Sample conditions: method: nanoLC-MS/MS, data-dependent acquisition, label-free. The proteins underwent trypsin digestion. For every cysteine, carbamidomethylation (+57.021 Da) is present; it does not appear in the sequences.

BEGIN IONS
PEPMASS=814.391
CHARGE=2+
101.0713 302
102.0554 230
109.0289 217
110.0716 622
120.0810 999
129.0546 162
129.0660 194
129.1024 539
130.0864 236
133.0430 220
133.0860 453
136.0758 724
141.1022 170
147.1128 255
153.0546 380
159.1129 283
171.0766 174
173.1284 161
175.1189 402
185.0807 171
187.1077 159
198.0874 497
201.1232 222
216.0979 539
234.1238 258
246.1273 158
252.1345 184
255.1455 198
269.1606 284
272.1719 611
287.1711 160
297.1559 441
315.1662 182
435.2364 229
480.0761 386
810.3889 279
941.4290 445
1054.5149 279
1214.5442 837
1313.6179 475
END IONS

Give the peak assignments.
y1 +R 175.1189 | y2 +P 272.1719 | y3 +Y 435.2364 | y6 +NNF 810.3889 | y7 +M 941.4290 | y8 +L 1054.5149 | y9 +C 1214.5442 | y10 +V 1313.6179 | b2 +GA 129.0660 | b3 +S 216.0979 | b4 +V 315.1662 | y2-NH3 255.1455 | b3-H2O 198.0874 | b4-H2O 297.1559 | a2 101.0713 | a4 287.1711 | int. SV-CO 159.1129 | int. SV 187.1077 | immonium F 120.0810 | immonium C(cam) 133.0430 | immonium Y 136.0758

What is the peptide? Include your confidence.
GASVVCLMNNFYPR (0.99)

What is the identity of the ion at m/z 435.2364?
Peak at m/z 435.2364, assigned y3: the last 3 residues (YPR), charge 1+.

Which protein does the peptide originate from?
Ig kappa chain C region, B allele (P01835), residues 21 to 34 (other genes whose proteins hold it: 4).

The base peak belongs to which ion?
The m/z 120.0810 peak is immonium F, meaning the immonium ion of phenylalanine.

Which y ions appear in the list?
y1, y2, y3, y6, y7, y8, y9 and y10.